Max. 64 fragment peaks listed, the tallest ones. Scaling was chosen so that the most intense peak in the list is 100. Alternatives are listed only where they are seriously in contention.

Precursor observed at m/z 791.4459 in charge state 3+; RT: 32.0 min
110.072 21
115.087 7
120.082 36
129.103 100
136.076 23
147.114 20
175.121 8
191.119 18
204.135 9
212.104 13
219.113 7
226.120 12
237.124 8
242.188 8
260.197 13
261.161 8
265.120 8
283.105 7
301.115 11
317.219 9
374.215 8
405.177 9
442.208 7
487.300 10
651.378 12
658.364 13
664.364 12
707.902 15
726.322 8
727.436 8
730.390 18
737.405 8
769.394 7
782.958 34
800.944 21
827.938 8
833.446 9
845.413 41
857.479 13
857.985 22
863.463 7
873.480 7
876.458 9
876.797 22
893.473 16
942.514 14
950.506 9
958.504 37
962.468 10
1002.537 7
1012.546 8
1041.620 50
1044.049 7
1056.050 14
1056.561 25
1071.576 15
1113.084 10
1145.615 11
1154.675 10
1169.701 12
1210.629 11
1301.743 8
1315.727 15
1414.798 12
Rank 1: LKLVKEDSAGLFIIDNELAQR (confidence 90%)
Theoretical neutral mass: 2371.3111 Da; Intensity explained: 22%; Bonds covered: 9 of 20; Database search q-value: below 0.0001; Order not shown by the fragments: L1-K2, L3-L11, N16-E17, A19-Q20
Interpreted peaks: 120.082 F immonium, 175.121 y1, 242.188 b2, 374.215 y3, 487.300 y4, 651.378 b12^2+, 730.390 y6, 845.413 y7, 958.504 y8, 1071.576 y9, 1154.675 b11, 1301.743 b12

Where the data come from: Sample: Acididesulfobacillus acetoxydans. Experimental condition: strain: DSM 29876; material: cells; medium: anoxic basal medium with glycerol and yeast extract; time: mid-exponential phase; treatment: nitrate as electron acceptor (20 mM nitrate). Digested with trypsin. Setup: Orbitrap Exploris 480, HCD.